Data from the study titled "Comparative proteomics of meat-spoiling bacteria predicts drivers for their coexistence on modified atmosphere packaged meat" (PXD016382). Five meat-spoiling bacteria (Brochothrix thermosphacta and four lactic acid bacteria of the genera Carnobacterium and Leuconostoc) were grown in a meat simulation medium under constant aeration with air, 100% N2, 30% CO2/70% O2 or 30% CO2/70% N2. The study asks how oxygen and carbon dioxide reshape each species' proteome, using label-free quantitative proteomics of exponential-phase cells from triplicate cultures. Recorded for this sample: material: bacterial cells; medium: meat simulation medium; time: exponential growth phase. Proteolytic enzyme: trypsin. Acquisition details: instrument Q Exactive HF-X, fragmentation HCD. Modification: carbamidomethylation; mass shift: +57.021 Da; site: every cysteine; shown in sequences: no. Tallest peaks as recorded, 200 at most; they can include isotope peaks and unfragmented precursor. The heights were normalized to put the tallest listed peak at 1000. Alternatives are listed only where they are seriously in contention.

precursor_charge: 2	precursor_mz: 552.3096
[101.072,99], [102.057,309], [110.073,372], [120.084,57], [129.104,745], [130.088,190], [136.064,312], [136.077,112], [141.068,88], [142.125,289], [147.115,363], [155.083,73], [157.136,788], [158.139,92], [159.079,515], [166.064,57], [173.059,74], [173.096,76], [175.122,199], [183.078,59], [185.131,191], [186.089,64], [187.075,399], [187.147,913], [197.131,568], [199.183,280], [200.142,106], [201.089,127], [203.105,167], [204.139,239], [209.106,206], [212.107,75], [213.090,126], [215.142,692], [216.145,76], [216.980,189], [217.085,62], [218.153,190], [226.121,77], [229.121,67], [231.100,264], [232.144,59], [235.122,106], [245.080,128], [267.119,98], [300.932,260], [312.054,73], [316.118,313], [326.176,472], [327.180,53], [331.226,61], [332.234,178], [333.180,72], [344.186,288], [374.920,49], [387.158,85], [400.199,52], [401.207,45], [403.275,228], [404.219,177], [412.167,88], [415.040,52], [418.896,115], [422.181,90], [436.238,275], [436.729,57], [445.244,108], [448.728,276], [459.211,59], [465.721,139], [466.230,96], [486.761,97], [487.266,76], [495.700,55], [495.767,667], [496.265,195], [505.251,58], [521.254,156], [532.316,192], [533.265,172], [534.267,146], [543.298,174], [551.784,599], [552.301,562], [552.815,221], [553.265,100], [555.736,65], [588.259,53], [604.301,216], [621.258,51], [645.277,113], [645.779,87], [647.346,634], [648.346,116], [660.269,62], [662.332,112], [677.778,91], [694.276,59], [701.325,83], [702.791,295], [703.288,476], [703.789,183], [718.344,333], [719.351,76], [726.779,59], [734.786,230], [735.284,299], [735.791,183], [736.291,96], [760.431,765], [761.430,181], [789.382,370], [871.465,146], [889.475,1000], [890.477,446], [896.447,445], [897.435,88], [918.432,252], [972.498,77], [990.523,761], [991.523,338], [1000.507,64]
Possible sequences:
1. ITEIDEAKGK 0.99
PTMs: none
Molecular formula: C47H82N12O18
Error: +16.0 ppm
Explained intensity: 45%
Backbone bonds with an ion: 9 of 9
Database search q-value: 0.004
Protein: Transcription termination/antitermination protein NusG (nusG, A0A1D2L4X2)
Position in protein: 144-153
Species: Brochothrix thermosphacta
Order not fixed by the main ion series: none
Annotated peaks: {"102.057": "imm(E)", "129.104": "y1-H2O", "130.088": "y1-NH3", "147.115": "y1", "187.147": "a2", "197.131": "b2-H2O", "204.139": "y2", "215.142": "b2", "216.145": "b2+i", "316.118": "int DEA", "326.176": "b3-H2O", "327.180": "b3-H2O+i", "332.234": "y3", "344.186": "b3", "403.275": "y4", "436.238": "y8-H2O^2", "436.729": "y8-NH3^2", "445.244": "y8^2", "486.761": "y9-H2O^2", "487.266": "y9-H2O^2+i", "495.767": "y9^2", "496.265": "y9^2+i", "532.316": "y5", "543.298": "prec-H2O^2", "647.346": "y6", "648.346": "y6+i", "760.431": "y7", "761.430": "y7+i", "871.465": "y8-H2O", "889.475": "y8", "890.477": "y8+i", "990.523": "y9", "991.523": "y9+i"}